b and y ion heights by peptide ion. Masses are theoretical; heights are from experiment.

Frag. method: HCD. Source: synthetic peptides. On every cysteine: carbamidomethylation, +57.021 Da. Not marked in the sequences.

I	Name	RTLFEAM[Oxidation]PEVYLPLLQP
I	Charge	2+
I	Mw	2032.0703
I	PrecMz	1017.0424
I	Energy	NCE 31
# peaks
	116.0706(8%) "y1"
	244.1292(16%) "y2"
	357.2133(4%) "y3"
	546.2631(25%) "b9^2+"
	567.3501(34%) "y5"
	595.7974(55%) "b10^2+"
	647.3511(8%) "b5"
	677.3290(44%) "b11^2+"
	680.4341(6%) "y6"
	718.3882(6%) "b6"
	733.8710(30%) "b12^2+"
	782.3974(26%) "b13^2+"
	838.9395(8%) "b14^2+"
	865.4236(58%) "b7"
	1091.5190(15%) "b9"
	1190.5874(32%) "b10"
	1353.6508(33%) "b11"
	1466.7349(100%) "b12"
	1789.9557(8%) "b15"

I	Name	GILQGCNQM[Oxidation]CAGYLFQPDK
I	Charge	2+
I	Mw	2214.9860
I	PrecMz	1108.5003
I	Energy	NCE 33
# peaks
	147.1128(13%) "y1"
	171.1128(7%) "b2"
	262.1397(5%) "y2"
	284.1969(7%) "b3"
	359.1925(100%) "y3"
	487.2511(13%) "y4"
	634.3195(12%) "y5"
	747.4036(19%) "y6"
	967.4883(16%) "y8"
	1198.5562(13%) "y10"

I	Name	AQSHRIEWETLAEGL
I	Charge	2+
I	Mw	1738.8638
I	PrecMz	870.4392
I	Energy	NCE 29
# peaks
	132.1019(11%) "y1"
	189.1234(12%) "y2"
	200.1030(8%) "b2"
	318.1660(7%) "y3"
	389.2031(5%) "y4"
	502.2871(5%) "y5"
	504.7541(13%) "b8^2+"
	569.2755(31%) "b9^2+"
	580.2950(9%) "b5"
	619.7993(100%) "b10^2+"
	676.3413(29%) "b11^2+"
	693.3791(8%) "b6"
	711.8599(48%) "b12^2+"
	776.3812(27%) "b13^2+"
	804.8919(7%) "b14^2+"
	822.4217(25%) "b7"
	1008.5010(10%) "b8"
	1137.5436(21%) "b9"
	1238.5913(14%) "b10"
	1351.6753(12%) "b11"
	1422.7124(17%) "b12"

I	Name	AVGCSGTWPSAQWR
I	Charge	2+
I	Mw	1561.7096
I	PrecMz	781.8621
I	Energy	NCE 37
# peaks
	171.1128(12%) "b2"
	175.1190(16%) "y1"
	228.1343(6%) "b3"
	361.1983(5%) "y2"
	489.2568(4%) "y3"
	560.2939(2%) "y4"
	647.3260(9%) "y5"
	744.3787(100%) "y6"
	930.4581(30%) "y7"
	1031.5057(10%) "y8"
	1088.5272(17%) "y9"
	1175.5592(27%) "y10"
	1392.6113(10%) "y12"

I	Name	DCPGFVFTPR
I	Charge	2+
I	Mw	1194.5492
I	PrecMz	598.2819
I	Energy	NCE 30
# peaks
	175.1190(2%) "y1"
	272.1717(6%) "y2"
	276.0649(28%) "b2"
	373.1176(1%) "b3"
	373.2194(11%) "y3"
	430.1391(3%) "b4"
	460.7531(63%) "y8^2+"
	520.2878(25%) "y4"
	540.7684(3%) "y9^2+"
	577.2075(3%) "b5"
	619.3562(23%) "y5"
	766.4246(14%) "y6"
	823.4461(22%) "y7"
	920.4988(100%) "y8"

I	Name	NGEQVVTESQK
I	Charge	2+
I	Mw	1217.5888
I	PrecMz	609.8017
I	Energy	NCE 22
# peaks
	147.1128(8%) "y1"
	172.0717(21%) "b2"
	275.1714(3%) "y2"
	301.1143(45%) "b3"
	362.2034(21%) "y3"
	429.1729(32%) "b4"
	459.7482(7%) "y8^2+"
	491.2460(19%) "y4"
	524.2695(9%) "y9^2+"
	528.2413(41%) "b5"
	552.7802(10%) "y10^2+"
	592.2937(94%) "y5"
	627.3097(25%) "b6"
	691.3621(100%) "y6"
	728.3574(7%) "b7"
	790.4305(55%) "y7"
	857.4000(5%) "b8"
	918.4891(60%) "y8"
	944.4319(2%) "b9"
	1047.5317(7%) "y9"
	1072.4906(2%) "b10"
	1104.5531(3%) "y10"

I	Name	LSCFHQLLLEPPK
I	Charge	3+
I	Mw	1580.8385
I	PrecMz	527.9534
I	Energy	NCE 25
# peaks
	147.1128(2%) "y1"
	201.1234(14%) "b2"
	244.1656(4%) "y2"
	292.1761(1%) "y5^2+"
	341.2183(29%) "y3"
	348.7182(1%) "y6^2+"
	361.1540(1%) "b3"
	387.1736(6%) "b6^2+"
	443.7156(5%) "b7^2+"
	470.2609(4%) "y4"
	500.2577(4%) "b8^2+"
	537.8190(7%) "y9^2+"
	556.7997(2%) "b9^2+"
	583.3450(9%) "y5"
	611.3531(12%) "y10^2+"
	621.3210(2%) "b10^2+"
	645.2814(2%) "b5"
	669.8474(1%) "b11^2+"
	691.3685(56%) "y11^2+"
	696.4291(8%) "y6"
	734.8845(100%) "y12^2+"
	773.3399(4%) "b6"
	809.5131(4%) "y7"
	886.4240(6%) "b7"
	937.5717(3%) "y8"
	999.5081(4%) "b8"
	1074.6306(1%) "y9"
	1112.5922(1%) "b9"
	1221.6990(1%) "y10"

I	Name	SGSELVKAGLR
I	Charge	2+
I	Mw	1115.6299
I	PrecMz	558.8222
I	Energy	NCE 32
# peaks
	145.0608(14%) "b2"
	175.1190(16%) "y1"
	232.0928(19%) "b3"
	272.6819(4%) "y5^2+"
	288.2030(2%) "y2"
	322.2161(3%) "y6^2+"
	345.2245(21%) "y3"
	361.1354(31%) "b4"
	378.7581(15%) "y7^2+"
	416.2616(53%) "y4"
	443.2794(16%) "y8^2+"
	474.2195(25%) "b5"
	486.7955(34%) "y9^2+"
	515.3062(23%) "y10^2+"
	544.3566(100%) "y5"
	573.2878(7%) "b6"
	643.4250(74%) "y6"
	701.3828(1%) "b7"
	756.5090(33%) "y7"
	772.4199(3%) "b8"
	829.4414(1%) "b9"
	885.5516(9%) "y8"
	942.5255(1%) "b10"
	972.5837(5%) "y9"
	1029.6051(1%) "y10"

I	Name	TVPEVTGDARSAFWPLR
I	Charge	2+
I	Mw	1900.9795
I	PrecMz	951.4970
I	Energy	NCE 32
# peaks
	175.1190(36%) "y1"
	201.1234(9%) "b2"
	288.2030(4%) "y2"
	298.1761(3%) "b3"
	385.2558(14%) "y3"
	427.2187(5%) "b4"
	552.3091(100%) "y9^2+"
	571.3351(6%) "y4"
	638.3333(2%) "y11^2+"
	688.8571(2%) "y12^2+"
	718.4035(4%) "y5"
	738.3913(29%) "y13^2+"
	789.4406(5%) "y6"
	799.3832(2%) "b8"
	851.4390(60%) "y15^2+"
	876.4727(10%) "y7"
	900.9732(5%) "y16^2+"
	1026.5215(3%) "b10"
	1103.6108(9%) "y9"
	1275.6593(2%) "y11"
	1331.6591(5%) "b13"
	1517.7383(5%) "b14"
	1701.8707(2%) "y15"
	1727.8751(7%) "b16"